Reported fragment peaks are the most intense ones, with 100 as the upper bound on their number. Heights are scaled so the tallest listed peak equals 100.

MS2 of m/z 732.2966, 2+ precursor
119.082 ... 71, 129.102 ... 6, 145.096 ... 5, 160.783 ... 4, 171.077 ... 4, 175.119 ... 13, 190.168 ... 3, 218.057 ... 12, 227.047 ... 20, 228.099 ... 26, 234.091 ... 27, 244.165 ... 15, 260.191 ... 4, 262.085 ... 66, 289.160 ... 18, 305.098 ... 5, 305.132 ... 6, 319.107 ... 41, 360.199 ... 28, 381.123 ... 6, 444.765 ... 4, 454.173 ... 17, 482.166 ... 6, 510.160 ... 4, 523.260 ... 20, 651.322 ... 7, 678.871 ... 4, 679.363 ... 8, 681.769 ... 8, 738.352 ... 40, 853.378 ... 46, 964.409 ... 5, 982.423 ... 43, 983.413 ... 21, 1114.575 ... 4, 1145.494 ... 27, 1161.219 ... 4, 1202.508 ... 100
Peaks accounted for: y(1) = 175.119; a(2) = 234.091; b(2) = 262.085; y(2) = 289.160; b(3) = 319.107; y(3) = 360.199; int. C[+57.0215]GY = 381.123; a(4) = 454.173; b(4) = 482.166; y(4) = 523.260; y(5) = 651.322; y(11)++ = 681.769; y(6) = 738.352; y(7) = 853.378; y(8)-H2O = 964.409; y(8) = 982.423; y(9) = 1145.494; y(10) = 1202.508
Likeliest peptide: TC[+57.0215]GYEDSQYANR
Match probability: 99%
Share of listed intensity explained: 69% | Bond coverage: 11 of 11 | Protein's organism: Psylliodes chrysocephalus | Measured neutral mass: 1462.579 Da | Residues whose order the peaks leave open: none

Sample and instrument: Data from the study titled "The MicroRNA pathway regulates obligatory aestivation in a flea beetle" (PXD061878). Species sampled: Psylliodes chrysocephalus. Conditions of this sample: material: whole body, adult females (pool of 4). Proteins were digested with trypsin. These are HCD spectra acquired on Q Exactive.